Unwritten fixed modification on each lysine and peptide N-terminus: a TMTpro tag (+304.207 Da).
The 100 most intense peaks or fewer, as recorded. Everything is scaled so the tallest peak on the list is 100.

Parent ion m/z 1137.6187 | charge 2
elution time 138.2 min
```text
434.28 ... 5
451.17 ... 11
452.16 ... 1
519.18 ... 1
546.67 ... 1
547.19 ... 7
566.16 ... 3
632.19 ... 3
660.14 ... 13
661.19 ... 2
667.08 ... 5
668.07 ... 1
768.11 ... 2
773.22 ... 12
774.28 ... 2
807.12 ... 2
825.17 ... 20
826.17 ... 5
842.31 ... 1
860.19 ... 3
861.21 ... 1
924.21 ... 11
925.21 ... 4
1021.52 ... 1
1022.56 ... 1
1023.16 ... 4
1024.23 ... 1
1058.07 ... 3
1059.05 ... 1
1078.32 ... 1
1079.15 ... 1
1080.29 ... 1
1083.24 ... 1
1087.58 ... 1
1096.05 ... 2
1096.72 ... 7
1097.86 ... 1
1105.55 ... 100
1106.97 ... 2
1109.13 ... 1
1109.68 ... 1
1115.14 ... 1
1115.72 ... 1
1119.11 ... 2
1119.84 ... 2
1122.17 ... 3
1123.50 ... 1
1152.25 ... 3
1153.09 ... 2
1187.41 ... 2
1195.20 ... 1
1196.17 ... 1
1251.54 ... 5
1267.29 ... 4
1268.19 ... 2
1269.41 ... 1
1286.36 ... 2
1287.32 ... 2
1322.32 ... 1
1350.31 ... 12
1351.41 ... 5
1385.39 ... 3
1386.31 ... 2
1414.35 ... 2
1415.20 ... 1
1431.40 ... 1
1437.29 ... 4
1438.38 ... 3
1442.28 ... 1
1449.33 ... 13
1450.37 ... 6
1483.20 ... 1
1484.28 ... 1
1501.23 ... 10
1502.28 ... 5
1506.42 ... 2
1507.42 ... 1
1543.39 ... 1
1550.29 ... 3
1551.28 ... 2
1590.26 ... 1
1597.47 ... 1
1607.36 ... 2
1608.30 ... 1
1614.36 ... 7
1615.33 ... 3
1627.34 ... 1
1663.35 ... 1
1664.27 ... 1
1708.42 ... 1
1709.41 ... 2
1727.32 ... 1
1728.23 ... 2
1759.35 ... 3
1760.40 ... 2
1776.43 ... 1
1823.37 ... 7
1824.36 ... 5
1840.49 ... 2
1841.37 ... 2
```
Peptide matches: {"ELIISM(ox)DEVVGTTDK": "99%"}
Modified residues: oxidation on M6; Formula: C86[13C]14H170N18[15N]4O34S; Calculated monoisotopic mass: 2273.2322 Da; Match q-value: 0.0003
Fragment annotation: 451.17 -> y(1) +K; 566.16 -> y(2) +D; 667.08 -> y(3) +T; 768.11 -> y(4) +T; 825.17 -> y(5) +G; 924.21 -> y(6) +V; 1023.16 -> y(7) +V; 1152.25 -> y(8) +E; 1267.29 -> y(9) +D; 1414.35 -> y(10) +M(ox); 1614.36 -> y(12) +IS; 547.19 -> b(2) +EL; 660.14 -> b(3) +I; 773.22 -> b(4) +I; 860.19 -> b(5) +S; 1122.17 -> b(7) +M(ox)D; 1251.54 -> b(8) +E; 1350.31 -> b(9) +V; 1449.33 -> b(10) +V; 632.19 -> a(3); 452.16 -> y(1) isotope; 661.19 -> b(3) isotope; 668.07 -> y(3) isotope; 774.28 -> b(4) isotope; 826.17 -> y(5) isotope; 861.21 -> b(5) isotope; 925.21 -> y(6) isotope; 1024.23 -> y(7) isotope; 1153.09 -> y(8) isotope; 1268.19 -> y(9) isotope; 1351.41 -> b(9) isotope; 1415.20 -> y(10) isotope; 1450.37 -> b(10) isotope; 1615.33 -> y(12) isotope

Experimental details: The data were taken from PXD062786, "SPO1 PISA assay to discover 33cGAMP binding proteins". Material from Bacillus phage SPO1 was analysed. The sample: material: phage-infected cell lysate; extract: soluble protein after heat treatment (PISA); multiplexed conditions: buffer control, 3′3′-cGAMP 200 µM, 3′3′-cGG 200 µM; heat gradient 48–58 °C. Proteins were cut into peptides with trypsin. The spectra come from Orbitrap Eclipse, and fragmentation was by CID. MS2 resolution: low (0.5 m/z tolerance).